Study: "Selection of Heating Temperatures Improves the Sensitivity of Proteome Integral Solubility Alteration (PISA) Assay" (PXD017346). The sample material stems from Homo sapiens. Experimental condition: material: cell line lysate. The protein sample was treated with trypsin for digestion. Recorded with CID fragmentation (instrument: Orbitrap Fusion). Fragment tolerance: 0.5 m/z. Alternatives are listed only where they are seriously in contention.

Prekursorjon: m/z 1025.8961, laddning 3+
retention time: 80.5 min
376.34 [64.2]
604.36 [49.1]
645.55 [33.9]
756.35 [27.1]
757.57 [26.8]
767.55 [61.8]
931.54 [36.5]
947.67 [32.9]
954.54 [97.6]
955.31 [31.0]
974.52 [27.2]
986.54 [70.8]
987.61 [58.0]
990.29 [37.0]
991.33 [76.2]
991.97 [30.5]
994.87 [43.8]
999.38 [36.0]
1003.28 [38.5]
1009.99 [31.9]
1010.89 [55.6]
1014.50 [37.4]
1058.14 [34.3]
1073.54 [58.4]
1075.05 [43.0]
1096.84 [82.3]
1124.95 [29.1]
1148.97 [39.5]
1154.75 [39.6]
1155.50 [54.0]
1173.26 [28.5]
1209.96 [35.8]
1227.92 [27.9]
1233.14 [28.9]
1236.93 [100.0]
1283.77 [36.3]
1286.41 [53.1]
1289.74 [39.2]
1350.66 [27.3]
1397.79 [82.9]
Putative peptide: [TMT6plex]-EALSDLQSPLNPC[Carbamidomethyl]VILSELYVEK[TMT6plex] - 0.90
Formula: C132[13C]8H229N29[15N]2O43S
Mass error: +1.6 ppm
Share of listed intensity explained: 42%
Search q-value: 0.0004
Source protein: Phosphatidylinositol 4,5-bisphosphate 3-kinase catalytic subunit beta isoform (PIK3CB, P42338)
Explained peaks: 376.34 = y(1) | 604.36 = y(3) | 767.55 = y(4) | 1096.84 = y(7) | 986.54 = b(7) | 1073.54 = b(8) | 1283.77 = b(10) | 1397.79 = b(11) | 1155.50 = b(19) 2+ | 1236.93 = b(20) 2+ | 1286.41 = b(21) 2+ | 1350.66 = b(22) 2+ | 1227.92 = b(20)-H2O 2+